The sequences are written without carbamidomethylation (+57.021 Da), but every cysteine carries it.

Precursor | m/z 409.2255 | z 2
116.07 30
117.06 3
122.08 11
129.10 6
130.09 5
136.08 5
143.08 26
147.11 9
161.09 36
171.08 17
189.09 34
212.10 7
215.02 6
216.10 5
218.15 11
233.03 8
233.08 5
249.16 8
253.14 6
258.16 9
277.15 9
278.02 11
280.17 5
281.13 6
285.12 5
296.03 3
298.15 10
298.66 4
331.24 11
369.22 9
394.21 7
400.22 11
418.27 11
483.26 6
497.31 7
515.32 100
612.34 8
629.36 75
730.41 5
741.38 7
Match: STNPSLAK
Probability: 99%
Chemical formula: C34H60N10O13
Error: +2.8 ppm
Explained intensity: 70%
Backbone bonds with an ion: 7 of 7
Protein: Gastric triacylglycerol lipase (LIPF, P07098)
Residues: 183-190
Taxon: Homo sapiens
Precursor neutral mass: 816.436 Da
Order not shown by the fragments: none
Fragment ions:
116.07 30 ?
117.06 3 ?
122.08 11 ?
129.10 6 y(1)-18
130.09 5 y(1)-17
136.08 5 ?
143.08 26 ?
147.11 9 y(1)
161.09 36 a(2)
171.08 17 b(2)-18
189.09 34 b(2)
212.10 7 internal NP
215.02 6 ?
216.10 5 internal TN
218.15 11 y(2)
233.03 8 ?
233.08 5 ?
249.16 8 y(5)-18(2+)
253.14 6 ?
258.16 9 y(5)(2+)
277.15 9 ?
278.02 11 ?
280.17 5 ?
281.13 6 ?
285.12 5 b(3)-18
296.03 3 ?
298.15 10 ?
298.66 4 ?
331.24 11 y(3)
369.22 9 internal PSLA
394.21 7 ?
400.22 11 prec-18(2+)
418.27 11 y(4)
483.26 6 ?
497.31 7 y(5)-18
515.32 100 y(5)
612.34 8 y(6)-17
629.36 75 y(6)
730.41 5 y(7)
741.38 7 ?

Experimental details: The sample was prepared from Homo sapiens. Acquired with HCD fragmentation.